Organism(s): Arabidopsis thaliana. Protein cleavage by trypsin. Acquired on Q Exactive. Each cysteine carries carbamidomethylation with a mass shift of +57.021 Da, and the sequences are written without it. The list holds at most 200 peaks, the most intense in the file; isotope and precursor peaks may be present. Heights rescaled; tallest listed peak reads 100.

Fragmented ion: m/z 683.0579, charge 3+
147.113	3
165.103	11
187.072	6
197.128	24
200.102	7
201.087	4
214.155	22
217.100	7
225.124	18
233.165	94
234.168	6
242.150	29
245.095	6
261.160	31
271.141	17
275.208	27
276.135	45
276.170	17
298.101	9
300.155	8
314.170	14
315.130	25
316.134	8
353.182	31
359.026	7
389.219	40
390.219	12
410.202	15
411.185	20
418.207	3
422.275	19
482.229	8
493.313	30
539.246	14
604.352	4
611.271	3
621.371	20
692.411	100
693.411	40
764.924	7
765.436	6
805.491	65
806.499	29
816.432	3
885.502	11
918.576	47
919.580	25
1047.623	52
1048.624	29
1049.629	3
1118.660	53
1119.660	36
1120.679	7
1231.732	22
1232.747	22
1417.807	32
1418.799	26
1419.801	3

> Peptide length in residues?
A total of 18 residues.

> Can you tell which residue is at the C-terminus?
K, lysine.

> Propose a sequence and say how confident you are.
IFQLQGELAELIAQAFKK [99%]

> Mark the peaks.
y1 at 147.113 | internal-GE at 187.072 | internal-AQ at 200.102 | internal-AE at 201.087 | internal-QL-CO at 214.155 | a2 at 233.165 | a2 isotope at 234.168 | internal-QL at 242.150 | b2 at 261.160 | internal-AQA at 271.141 | y2 at 275.208 | internal-FQ at 276.135 | internal-FK at 276.170 | internal-GEL at 300.155 | internal-ELA at 314.170 | internal-QGE at 315.130 | internal-QGE isotope at 316.134 | b3 at 389.219 | b3 isotope at 390.219 | internal-AQAF at 418.207 | y3 at 422.275 | y4 at 493.313 | y5-NH3 at 604.352 | y5 at 621.371 | y6 at 692.411 | y6 isotope at 693.411 | y14-NH3++ at 764.924 | y7 at 805.491 | y7 isotope at 806.499 | b7 at 816.432 | y16-NH3++ at 885.502 | y8 at 918.576 | y8 isotope at 919.580 | y9 at 1047.623 | y9 isotope at 1048.624 | y9 2nd isotope at 1049.629 | y10 at 1118.660 | y10 isotope at 1119.660 | y11 at 1231.732 | y13 at 1417.807 | y13 isotope at 1418.799 | y13 2nd isotope at 1419.801

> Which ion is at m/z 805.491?
The peak at m/z 805.491 belongs to y7, i.e. the last 7 residues (IAQAFKK), charge 1+.

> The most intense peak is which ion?
Peak at m/z 692.411, assigned y6: the last 6 residues (AQAFKK), charge 1+.